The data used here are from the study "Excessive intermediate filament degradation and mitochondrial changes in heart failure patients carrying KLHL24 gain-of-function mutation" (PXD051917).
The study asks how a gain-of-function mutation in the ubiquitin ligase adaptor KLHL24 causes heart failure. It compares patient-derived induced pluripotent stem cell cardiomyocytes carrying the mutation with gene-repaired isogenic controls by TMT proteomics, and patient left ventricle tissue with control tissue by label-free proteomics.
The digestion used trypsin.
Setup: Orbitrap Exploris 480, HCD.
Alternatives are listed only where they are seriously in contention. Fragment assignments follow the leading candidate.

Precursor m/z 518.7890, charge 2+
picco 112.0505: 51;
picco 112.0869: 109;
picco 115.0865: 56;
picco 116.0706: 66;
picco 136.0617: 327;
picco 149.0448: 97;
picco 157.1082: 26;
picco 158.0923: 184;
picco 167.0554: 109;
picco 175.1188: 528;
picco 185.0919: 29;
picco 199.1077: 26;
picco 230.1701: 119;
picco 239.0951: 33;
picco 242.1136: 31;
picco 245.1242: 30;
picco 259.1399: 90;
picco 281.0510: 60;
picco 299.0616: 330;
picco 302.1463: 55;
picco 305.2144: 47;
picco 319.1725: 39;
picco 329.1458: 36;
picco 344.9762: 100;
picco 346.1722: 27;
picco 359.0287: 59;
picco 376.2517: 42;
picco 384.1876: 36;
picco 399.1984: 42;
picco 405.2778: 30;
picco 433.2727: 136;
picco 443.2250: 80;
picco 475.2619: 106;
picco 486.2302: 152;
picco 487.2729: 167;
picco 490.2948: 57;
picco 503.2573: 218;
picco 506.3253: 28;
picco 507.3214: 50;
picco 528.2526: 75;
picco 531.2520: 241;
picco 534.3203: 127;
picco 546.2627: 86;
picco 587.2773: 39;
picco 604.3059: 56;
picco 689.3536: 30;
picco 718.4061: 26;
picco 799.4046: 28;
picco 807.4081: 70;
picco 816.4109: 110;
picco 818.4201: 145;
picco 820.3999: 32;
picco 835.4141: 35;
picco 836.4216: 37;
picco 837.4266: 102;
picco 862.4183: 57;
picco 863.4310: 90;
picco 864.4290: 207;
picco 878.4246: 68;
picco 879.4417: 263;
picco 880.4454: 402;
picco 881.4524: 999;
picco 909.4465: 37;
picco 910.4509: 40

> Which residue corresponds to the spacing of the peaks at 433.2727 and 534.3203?
For a gap of 101.0476, the match is threonine (T), with residue mass 101.0477.

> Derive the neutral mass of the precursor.
Neutral mass = 2 × (m/z − 1.00728) = 1035.563 Da.

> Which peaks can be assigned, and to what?
112.0869 -> imm(R-NH3) | 157.1082 -> y1-H2O+ | 158.0923 -> y1-NH3+ | 175.1188 -> y1+ | 242.1136 -> int. PSG | 245.1242 -> y2-NH3+ | 302.1463 -> y3-NH3+ | 305.2144 -> intact tag | 319.1725 -> y3+ | 329.1458 -> int. PSGS | 405.2778 -> a1+ | 433.2727 -> b1+ | 486.2302 -> y5-NH3+ | 503.2573 -> y5+ | 506.3253 -> a2+ | 534.3203 -> b2+ | 587.2773 -> y6-NH3+ | 604.3059 -> y6+ | 718.4061 -> b4+

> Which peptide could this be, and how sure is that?
[TMTpro]-QTPSGSR - 85%

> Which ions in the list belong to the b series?
b1, b2 and b4.